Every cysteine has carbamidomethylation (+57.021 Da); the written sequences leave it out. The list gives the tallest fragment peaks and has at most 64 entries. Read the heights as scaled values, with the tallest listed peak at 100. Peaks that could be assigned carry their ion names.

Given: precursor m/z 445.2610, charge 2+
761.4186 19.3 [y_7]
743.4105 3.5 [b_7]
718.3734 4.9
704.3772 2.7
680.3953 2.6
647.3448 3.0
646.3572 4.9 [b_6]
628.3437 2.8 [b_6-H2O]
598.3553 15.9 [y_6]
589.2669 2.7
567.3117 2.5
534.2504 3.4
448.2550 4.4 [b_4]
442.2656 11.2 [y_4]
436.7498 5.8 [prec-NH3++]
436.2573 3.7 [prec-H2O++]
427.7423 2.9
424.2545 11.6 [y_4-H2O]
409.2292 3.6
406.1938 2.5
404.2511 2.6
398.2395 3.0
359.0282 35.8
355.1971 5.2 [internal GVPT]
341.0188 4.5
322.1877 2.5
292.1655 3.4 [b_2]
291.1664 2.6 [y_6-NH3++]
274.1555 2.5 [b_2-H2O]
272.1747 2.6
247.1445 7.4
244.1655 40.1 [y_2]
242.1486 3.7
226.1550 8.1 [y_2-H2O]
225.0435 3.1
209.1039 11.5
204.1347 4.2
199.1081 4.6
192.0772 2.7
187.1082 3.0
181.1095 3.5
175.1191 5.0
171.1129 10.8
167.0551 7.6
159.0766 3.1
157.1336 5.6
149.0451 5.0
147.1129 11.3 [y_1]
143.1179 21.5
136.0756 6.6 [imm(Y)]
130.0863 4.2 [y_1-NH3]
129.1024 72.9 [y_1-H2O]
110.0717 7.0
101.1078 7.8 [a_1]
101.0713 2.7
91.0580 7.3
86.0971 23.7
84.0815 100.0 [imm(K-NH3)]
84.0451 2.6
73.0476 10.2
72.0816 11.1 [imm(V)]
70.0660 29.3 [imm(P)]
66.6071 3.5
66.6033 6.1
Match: KYGVPTPK (99%)
Bonds covered: 5 of 7 | Species: Myxococcus xanthus | Measured neutral mass: 888.507 Da | Order not shown by the fragments: G3-V4, P5-T6

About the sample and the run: The sample was sourced from Myxococcus xanthus DK 1622. Sample details: strain: DK1622 derivative. Proteins were digested with trypsin. Mass spectrometer: Q Exactive.